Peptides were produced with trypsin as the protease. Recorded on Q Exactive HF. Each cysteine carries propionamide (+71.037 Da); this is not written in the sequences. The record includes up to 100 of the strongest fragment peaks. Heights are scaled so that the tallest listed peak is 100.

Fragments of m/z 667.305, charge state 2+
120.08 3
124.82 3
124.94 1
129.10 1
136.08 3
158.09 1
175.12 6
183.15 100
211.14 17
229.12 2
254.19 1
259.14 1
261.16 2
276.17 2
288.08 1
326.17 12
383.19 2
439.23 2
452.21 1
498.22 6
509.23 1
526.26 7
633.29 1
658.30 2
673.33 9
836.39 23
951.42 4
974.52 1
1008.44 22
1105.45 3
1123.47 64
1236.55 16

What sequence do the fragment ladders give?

Precursor m/z 667.305, charge 2+, neutral mass 1332.595 Da.

Starting from water plus a proton (19.018), the y series reads from the C-terminus:
y1 175.12: +156.10 = R
y2 276.17: +101.05 = T
y3 439.23: +163.06 = Y
y4 526.26: +87.03 = S
y5 673.33: +147.07 = F
y6 836.39: +163.06 = Y
y7 951.42: +115.03 = D
y8 1008.44: +57.02 = G
y9 1123.47: +115.03 = D
y10 1236.55: +113.08 = L/I
The gap from the last y ion to the whole peptide (MH+) is 97.05, which corresponds to P

Reading the b ions from the N-terminus, with a proton (1.007) as the start:
b2 211.14: +210.13 = tentatively L/I + P, order unknown
b3 326.17: +115.03 = D
b4 383.19: +57.02 = G
b5 498.22: +115.03 = D

Answer: the peptide is PIDGDYFSYTR, with calculated mass 1332.599 Da. Telling L from I takes more than these masses.

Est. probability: 0.99
Fragment assignments:
mz,ion
183.15,a2
1123.47,y9
836.39,y6
1008.44,y8
211.14,b2
1236.55,y10
326.17,b3
673.33,y5
526.26,y4
175.12,y1
498.22,b5
951.42,y7
136.08,immonium Y
1105.45,y9-H2O
120.08,immonium F
276.17,y2
439.23,y3
229.12,int. ID
658.30,prec-H2O^2
383.19,b4
259.14,y2-NH3
288.08,int. DGD
509.23,y4-NH3
158.09,y1-NH3